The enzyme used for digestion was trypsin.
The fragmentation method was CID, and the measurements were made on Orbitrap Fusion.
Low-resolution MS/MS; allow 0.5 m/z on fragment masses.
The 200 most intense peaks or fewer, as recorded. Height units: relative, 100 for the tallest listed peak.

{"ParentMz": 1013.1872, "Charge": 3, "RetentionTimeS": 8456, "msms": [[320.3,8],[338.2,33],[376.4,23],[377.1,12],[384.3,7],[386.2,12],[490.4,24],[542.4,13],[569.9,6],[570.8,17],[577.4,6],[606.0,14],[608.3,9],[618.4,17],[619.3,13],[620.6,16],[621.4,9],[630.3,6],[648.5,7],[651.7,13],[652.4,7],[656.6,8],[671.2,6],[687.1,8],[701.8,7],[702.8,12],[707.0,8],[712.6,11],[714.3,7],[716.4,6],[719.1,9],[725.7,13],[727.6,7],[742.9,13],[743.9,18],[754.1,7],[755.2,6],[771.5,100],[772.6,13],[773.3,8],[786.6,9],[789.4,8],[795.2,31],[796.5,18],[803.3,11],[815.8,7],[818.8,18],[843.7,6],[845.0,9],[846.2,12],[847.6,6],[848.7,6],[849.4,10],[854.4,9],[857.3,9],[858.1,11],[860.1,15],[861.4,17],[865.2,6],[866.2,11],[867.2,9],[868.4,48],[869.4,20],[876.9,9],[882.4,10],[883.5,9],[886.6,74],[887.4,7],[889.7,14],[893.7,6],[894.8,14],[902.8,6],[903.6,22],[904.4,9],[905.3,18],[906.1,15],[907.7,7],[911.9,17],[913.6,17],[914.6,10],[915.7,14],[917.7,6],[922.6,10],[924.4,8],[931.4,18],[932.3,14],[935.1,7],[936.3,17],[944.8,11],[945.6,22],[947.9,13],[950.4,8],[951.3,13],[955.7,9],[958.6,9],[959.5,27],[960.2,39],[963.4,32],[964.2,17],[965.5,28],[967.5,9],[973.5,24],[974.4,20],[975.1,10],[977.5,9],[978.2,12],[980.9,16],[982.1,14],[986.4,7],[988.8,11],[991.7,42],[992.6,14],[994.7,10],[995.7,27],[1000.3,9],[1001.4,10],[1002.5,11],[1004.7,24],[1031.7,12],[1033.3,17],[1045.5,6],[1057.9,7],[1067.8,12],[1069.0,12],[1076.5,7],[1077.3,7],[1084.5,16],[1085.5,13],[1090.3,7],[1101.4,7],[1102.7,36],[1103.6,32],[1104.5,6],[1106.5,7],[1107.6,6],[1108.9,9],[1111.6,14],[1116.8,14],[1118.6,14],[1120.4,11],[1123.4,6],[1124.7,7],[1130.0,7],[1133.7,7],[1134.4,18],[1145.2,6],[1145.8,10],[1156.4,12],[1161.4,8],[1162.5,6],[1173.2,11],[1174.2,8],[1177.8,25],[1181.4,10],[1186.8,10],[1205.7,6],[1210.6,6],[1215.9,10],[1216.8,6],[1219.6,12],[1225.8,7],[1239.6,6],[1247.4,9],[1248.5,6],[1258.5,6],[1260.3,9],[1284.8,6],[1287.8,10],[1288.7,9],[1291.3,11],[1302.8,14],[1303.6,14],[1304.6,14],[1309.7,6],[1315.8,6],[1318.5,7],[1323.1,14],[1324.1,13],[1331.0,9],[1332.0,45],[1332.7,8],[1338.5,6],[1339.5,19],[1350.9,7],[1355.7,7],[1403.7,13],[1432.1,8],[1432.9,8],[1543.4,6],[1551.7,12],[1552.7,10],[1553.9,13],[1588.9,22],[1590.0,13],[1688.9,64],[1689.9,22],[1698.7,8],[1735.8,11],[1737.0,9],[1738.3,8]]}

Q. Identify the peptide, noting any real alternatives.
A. (tmt)-FIQANQANGNDWFSIESDPQGLK(tmt) - 99%

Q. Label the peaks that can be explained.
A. 338.2: y4²⁺, 376.4: y1, 490.4: b2, 618.4: b3, 656.6: y4-H2O, 725.7: y11²⁺, 771.5: y5, 772.6: y5 isotope, 795.2: b12²⁺, 868.4: b13²⁺, 886.6: y6, 887.4: y6 isotope, 911.9: b14²⁺, 913.6: b6-H2O, 914.6: b6-H2O isotope, 973.5: y7, 1033.3: b16²⁺, 1102.7: y8, 1103.6: y8 isotope, 1134.4: b18²⁺, 1210.6: y20²⁺, 1215.9: y9, 1216.8: y9 isotope, 1284.8: y10-H2O, 1287.8: b10, 1288.7: b10 isotope, 1302.8: y10, 1332.0: b22²⁺, 1588.9: b12, 1590.0: b12 isotope, 1735.8: b13, 1737.0: b13 isotope